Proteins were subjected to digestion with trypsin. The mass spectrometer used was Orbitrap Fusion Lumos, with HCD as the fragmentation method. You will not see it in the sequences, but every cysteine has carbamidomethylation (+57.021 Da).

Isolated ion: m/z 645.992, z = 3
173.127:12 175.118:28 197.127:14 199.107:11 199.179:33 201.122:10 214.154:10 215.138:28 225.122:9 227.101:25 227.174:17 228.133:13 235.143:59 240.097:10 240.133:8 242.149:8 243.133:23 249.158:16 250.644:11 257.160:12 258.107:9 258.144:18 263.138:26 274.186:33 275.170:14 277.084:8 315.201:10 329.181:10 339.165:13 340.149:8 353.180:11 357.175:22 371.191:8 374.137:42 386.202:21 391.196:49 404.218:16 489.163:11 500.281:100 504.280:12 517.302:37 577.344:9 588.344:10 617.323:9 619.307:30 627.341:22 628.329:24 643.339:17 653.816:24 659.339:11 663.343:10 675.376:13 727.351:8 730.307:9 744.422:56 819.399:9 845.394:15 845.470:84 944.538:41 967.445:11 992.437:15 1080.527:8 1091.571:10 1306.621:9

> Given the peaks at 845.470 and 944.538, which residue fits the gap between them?
gap=99.068; residue=valine (V); residue mass=99.068

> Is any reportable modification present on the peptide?
Yes, it carries oxidation on M8.

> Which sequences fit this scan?
YVQIDPEM[+15.9949]VTVQLEQK
Certainty: 0.99

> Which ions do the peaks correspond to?
173.127	int. VT-CO
199.107	int. PE-CO
201.122	int. VT
214.154	int. QI-CO
215.138	int. LE-CO
225.122	int. LE-H2O
227.101	int. PE
228.133	int. VQ
235.143	a2
240.097	int. EQ-H2O
242.149	int. QI
243.133	int. LE
257.160	y2-H2O
258.107	int. EQ
258.144	y2-NH3
263.138	b2
275.170	y2
277.084	int. EM[+15.9949]
329.181	int. TVQ
353.180	int. QLE-H2O
357.175	int. QID
371.191	int. QLE
374.137	int. PEM[+15.9949]
386.202	y3-H2O
391.196	b3
489.163	int. DPEM[+15.9949]
504.280	b4
517.302	y4
619.307	b5
627.341	y5-H2O
628.329	y5-NH3
659.339	y11(2+)
744.422	y6
845.394	b7
845.470	y7
944.538	y8
992.437	b8
1091.571	y9

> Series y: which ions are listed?
y2, y4, y6, y7, y8, y9 and y11.

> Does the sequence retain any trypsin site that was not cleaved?
None present.

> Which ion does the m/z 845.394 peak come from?
m/z 845.394 = b7; the first 7 residues (YVQIDPE), charge 1+.